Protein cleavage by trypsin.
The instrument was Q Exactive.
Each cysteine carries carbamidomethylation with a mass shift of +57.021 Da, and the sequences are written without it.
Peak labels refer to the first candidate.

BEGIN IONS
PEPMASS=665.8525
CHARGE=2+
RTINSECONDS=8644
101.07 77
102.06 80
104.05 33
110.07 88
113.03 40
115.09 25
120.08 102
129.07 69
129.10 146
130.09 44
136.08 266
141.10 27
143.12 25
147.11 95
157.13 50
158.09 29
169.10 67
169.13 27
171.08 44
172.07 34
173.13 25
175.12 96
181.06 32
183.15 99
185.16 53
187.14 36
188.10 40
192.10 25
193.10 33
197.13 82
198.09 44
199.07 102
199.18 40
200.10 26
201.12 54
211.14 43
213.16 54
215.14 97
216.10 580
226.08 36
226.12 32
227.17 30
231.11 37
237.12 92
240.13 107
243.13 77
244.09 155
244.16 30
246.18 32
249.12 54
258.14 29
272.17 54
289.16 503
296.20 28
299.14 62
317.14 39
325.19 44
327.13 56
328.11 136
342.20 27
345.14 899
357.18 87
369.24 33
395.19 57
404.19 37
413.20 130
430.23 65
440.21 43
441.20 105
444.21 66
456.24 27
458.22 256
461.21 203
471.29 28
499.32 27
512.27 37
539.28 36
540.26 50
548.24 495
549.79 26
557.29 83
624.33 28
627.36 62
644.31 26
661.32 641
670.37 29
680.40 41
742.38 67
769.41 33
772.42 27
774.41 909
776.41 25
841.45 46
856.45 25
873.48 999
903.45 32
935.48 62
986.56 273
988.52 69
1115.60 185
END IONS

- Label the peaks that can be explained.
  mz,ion
873.48,y9
774.41,y8
345.14,b3
661.32,y7
216.10,b2
289.16,y3
548.24,y6
986.56,y10
458.22,b4
461.21,y5
1115.60,y11
244.09,internal NE
328.11,b3-NH3
240.13,internal LSG-H2O
441.20,b4-NH3
199.07,b2-NH3
175.12,y1
357.18,internal NEI
557.29,b5
102.06,immonium E
243.13,internal EI
430.23,a4
327.13,b3-H2O
213.16,internal IV
201.12,internal LS
185.16,internal IV-CO
198.09,b2-H2O
440.21,b4-H2O
188.10,a2
199.18,internal IL-CO
317.14,a3
404.19,y4
539.28,b5-H2O
226.08,internal NE-H2O
227.17,internal IL
258.14,internal LSG
670.37,b6
158.09,y1-NH3
342.20,internal EIV
456.24,internal NEIV
549.79,y11-NH3^2
856.45,y9-NH3
173.13,internal LS-CO

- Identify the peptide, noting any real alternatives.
  TNEIVILSGDGGR [0.99]
Likely also present: LTQFVDGQGLPR [z=2] - b2 215.14, y2 272.17, y6 627.36, y7 742.38, y8 841.45, y9 988.52